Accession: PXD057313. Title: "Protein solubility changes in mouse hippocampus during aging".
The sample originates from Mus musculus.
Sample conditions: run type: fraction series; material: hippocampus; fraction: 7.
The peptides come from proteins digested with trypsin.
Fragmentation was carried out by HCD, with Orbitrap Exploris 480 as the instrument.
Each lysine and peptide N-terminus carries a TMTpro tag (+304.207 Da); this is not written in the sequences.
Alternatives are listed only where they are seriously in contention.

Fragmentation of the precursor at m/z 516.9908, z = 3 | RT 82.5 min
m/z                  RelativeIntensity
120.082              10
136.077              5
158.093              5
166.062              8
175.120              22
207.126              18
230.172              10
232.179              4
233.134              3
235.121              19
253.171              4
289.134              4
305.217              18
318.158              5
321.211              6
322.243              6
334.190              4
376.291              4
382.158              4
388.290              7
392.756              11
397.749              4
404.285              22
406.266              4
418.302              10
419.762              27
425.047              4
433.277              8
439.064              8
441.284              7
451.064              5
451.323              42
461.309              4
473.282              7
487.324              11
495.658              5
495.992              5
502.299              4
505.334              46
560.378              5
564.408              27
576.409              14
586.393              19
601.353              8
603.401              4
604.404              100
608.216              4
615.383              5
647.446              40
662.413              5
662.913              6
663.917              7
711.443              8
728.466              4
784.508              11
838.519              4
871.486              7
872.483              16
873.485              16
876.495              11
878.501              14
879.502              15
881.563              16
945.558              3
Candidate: VTVPHM[+15.9949]IK, 0.99
Mods: oxidation on M6
Theoretical neutral mass: 1547.9355 Da
Matched intensity: 63%
From protein: Ras-specific guanine nucleotide-releasing factor 2 (Rasgrf2, P70392)
Location: 606-613
Stretches of unproven order: P4-H5
Fragment matches: y1 451.32; y2 564.41; y3 711.44; y5 945.56; y5^2 473.28; b1 404.29; b2 505.33; b3 604.40; b5 838.52; b5^2 419.76; y3-CH4SO 647.45; y4-CH4SO 784.51; y5-CH4SO 881.56; y5-CH4SO^2 441.28; b2-H2O 487.32; b3-H2O 586.39; a1 376.29; a3 576.41; prec-CH4SO^3 495.66; PH-CO internal 207.13; PH internal 235.12; VPH internal 334.19; PHM[+15.9949] internal 382.16; tag ion 305.22; prec-CH4SO^3 iso1 495.99